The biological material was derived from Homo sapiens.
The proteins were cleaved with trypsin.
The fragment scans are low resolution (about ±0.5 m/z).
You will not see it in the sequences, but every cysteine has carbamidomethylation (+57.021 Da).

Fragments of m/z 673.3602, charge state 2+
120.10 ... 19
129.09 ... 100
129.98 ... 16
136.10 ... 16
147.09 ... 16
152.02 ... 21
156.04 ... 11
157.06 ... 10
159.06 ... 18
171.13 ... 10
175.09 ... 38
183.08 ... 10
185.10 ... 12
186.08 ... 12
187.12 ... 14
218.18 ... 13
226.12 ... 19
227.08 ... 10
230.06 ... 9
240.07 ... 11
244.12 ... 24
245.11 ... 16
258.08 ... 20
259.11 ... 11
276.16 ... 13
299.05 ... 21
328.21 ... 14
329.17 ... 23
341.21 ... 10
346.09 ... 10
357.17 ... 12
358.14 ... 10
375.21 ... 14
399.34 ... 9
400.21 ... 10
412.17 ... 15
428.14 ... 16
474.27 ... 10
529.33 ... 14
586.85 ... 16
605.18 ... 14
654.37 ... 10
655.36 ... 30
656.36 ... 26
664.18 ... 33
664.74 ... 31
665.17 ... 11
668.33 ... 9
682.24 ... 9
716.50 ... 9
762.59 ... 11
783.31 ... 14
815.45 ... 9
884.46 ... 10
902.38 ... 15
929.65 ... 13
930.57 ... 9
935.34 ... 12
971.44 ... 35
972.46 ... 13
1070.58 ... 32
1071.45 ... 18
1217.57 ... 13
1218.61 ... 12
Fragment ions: y1 at 175.09; y6 at 682.24; y7 at 783.31; y8 at 884.46; y9 at 971.44; y10 at 1070.58; y11 at 1217.57; b2-H2O or y2-H2O at 258.08; y2 or b2 at 276.16; b3-H2O or y3-H2O at 357.17; y3 or b3 at 375.21; p-H2O 2+ at 664.74; immonium F at 120.10; immonium Y at 136.10; y9 M+1 at 972.46; y10 M+1 at 1071.45; y11 M+1 at 1218.61
Suggested sequence: KFVSTTYSGVTR (very strong, 99%)
Modified residues: none; Formula: C60H96N16O19; Calculated mass: 1344.7038 Da; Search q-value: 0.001; Source protein: Keratin, type II cytoskeletal 1 (KRT1, P04264); Precursor neutral mass: 1344.706 Da; Order not fixed by the main ion series: Y7-T11